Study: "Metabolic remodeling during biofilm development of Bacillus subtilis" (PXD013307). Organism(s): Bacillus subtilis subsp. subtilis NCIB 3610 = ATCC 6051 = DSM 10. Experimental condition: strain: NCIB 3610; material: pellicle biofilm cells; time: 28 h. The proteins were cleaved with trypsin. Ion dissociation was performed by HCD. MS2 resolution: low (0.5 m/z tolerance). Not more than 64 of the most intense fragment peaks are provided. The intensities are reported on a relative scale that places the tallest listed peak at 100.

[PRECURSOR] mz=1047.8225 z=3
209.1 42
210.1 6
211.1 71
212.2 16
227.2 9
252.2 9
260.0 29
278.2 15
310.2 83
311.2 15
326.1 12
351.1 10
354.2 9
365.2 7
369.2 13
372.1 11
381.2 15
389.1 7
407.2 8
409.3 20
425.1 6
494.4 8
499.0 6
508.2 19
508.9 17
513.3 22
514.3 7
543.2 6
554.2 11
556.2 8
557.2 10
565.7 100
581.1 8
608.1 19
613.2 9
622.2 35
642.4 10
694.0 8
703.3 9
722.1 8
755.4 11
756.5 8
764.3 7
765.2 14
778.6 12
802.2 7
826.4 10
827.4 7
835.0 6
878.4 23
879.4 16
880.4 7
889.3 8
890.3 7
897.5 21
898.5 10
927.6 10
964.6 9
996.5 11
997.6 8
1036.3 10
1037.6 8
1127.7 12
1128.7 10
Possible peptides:
1. HAC[+57.0215]PDLALHNIYGPTENTTFSTFFEMK 99%
Elemental formula: C141H205N35O43S2
Calculated monoisotopic mass: 3140.4372 Da
Error: +2.7 ppm
Protein: Plipastatin synthase subunit E (ppsE, O31827)
Observed mass: 3140.446 Da
Peaks accounted for: 209.1 b2+, 278.2 y2+, 351.1 b3-H2O+ or y5++, 369.2 b3+, 389.1 y3-H2O+, 407.2 y3+, 508.2 b9++, 554.2 y4+, 565.7 b10++, 581.1 b5+, 622.2 b11++, 703.3 b12++, 765.2 b7+, 802.2 y6+, 878.4 b8+, 879.4 b8+ isotope, 889.3 y7+, 1036.3 y8+